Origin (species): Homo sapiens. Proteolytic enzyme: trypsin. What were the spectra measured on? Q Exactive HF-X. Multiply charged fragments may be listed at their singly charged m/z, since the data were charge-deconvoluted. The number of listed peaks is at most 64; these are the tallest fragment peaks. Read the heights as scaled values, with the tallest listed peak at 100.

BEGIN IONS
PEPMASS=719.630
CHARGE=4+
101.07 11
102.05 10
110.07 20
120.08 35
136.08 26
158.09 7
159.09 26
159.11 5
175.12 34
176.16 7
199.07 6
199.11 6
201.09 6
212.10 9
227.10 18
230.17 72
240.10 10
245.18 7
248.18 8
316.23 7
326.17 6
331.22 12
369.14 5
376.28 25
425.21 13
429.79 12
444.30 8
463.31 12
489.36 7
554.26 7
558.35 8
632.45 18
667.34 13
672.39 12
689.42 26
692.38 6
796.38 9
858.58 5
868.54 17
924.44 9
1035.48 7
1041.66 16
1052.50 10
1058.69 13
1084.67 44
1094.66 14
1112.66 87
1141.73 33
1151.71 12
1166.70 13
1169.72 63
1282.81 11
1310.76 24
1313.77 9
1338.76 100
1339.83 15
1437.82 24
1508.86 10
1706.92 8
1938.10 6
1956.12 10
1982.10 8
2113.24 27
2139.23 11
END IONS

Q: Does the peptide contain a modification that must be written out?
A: Reportable modification: yes; a TMT 6/10/11-plex tag on the N-terminus and a TMT 6/10/11-plex tag on K2.

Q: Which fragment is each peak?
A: Q immonium = 101.07, E immonium = 102.05, H immonium = 110.07, F immonium = 120.08, Y immonium = 136.08, y1-NH3 = 158.09, y1 = 175.12, whole tag = 230.17, internal PEV = 326.17, y3 = 425.21, y4 = 554.26, y5 = 667.34, y6 = 796.38, b4 = 868.54, y7 = 924.44, y8-NH3 = 1035.48, y8 = 1052.50, a6 = 1084.67, b6-H2O = 1094.66, b6 = 1112.66, a8 = 1310.76, b8 = 1338.76, b9 = 1437.82, b10 = 1508.86, b12-H2O = 1706.92

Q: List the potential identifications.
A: [TMT6plex]-HK[TMT6plex]GSPFPEVAESVQQELESYR (prob. 99%)